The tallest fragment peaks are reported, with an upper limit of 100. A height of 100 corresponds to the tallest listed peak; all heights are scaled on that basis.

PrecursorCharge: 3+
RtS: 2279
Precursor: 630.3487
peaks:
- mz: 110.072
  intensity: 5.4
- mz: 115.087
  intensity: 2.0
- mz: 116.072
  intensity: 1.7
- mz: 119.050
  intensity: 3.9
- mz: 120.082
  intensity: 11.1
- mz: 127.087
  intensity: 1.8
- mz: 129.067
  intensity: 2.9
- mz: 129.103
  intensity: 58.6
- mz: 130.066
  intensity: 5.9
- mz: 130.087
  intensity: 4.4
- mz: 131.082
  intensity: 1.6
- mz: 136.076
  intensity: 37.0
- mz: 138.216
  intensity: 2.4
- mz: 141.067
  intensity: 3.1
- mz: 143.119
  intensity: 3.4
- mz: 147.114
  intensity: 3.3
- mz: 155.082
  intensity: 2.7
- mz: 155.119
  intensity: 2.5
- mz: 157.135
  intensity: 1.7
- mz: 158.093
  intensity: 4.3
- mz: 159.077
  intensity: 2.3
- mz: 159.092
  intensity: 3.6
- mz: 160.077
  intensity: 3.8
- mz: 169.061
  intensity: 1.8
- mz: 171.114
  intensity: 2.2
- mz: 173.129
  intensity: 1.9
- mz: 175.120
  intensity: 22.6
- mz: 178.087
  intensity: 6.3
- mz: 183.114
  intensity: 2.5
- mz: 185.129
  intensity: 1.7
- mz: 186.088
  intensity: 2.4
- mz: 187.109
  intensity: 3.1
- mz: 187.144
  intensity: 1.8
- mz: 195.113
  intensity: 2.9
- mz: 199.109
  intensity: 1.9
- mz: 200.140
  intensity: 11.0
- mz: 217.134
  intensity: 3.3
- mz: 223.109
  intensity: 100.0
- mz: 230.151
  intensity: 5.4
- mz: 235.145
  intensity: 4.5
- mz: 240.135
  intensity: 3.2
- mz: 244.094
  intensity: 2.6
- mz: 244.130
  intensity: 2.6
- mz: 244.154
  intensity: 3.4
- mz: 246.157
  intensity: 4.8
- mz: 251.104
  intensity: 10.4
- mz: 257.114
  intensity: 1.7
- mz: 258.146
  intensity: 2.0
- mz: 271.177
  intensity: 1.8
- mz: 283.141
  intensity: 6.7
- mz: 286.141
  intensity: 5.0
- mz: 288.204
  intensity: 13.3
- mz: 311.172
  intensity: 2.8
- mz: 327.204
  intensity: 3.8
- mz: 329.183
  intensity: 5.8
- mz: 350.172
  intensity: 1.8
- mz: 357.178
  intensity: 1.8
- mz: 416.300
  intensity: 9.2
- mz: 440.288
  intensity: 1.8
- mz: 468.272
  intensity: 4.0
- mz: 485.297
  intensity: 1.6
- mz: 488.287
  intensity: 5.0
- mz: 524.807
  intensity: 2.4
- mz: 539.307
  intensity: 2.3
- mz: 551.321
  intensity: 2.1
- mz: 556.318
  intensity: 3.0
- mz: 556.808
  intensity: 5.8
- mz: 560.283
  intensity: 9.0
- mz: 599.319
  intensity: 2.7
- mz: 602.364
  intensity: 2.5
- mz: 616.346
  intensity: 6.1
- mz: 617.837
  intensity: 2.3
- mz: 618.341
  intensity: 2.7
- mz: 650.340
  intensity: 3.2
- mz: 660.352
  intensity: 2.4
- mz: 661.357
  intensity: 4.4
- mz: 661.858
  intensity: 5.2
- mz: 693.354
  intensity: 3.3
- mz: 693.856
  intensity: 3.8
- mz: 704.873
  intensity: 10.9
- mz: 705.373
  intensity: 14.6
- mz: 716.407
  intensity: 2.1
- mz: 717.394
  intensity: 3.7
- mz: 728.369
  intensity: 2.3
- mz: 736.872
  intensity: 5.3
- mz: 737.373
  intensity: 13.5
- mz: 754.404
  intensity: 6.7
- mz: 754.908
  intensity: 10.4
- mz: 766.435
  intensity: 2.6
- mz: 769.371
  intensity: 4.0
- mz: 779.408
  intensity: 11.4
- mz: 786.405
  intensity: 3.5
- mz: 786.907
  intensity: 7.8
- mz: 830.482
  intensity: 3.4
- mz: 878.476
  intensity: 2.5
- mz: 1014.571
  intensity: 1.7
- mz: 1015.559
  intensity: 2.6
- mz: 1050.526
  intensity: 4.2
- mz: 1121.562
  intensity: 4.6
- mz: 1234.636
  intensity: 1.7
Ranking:
1. AKEPTKLAD[Carbamidomethyl]VYQAELR: probable
PTMs: carbamidomethylation on D9
Monoisotopic mass: 1888.0054 Da
Share of listed intensity explained: 23%
Backbone bonds with an ion: 10 of 15
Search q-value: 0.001
Protein match: Glial fibrillary acidic protein (GFAP, P14136)
Residues: 106-121
Protein's organism: Homo sapiens
Measured neutral mass: 1888.024 Da
Stretches of unproven order: A1-K2, P4-L7, A13-E14
Peak labels:
136.076 immonium Y
175.120 y1
288.204 y2
779.408 y6
200.140 b2
616.346 y5
329.183 b3
488.287 y4
1121.562 y9
158.093 y1-NH3
1050.526 y8
327.204 int PTK
311.172 b3-H2O
599.319 y5-NH3
878.476 y7
183.114 b2-NH3
357.178 int LAD[Carbamidomethyl]
440.288 int PTKL
271.177 y2-NH3

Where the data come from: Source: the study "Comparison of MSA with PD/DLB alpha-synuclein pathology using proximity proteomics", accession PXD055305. Organism of origin: Homo sapiens. Conditions of this sample: material: post-mortem brain sections (striatum and midbrain, pooled); extract: streptavidin bead capture of BAR-biotinylated proteins. The protease used was trypsin. Recorded with HCD fragmentation (instrument: Orbitrap Fusion).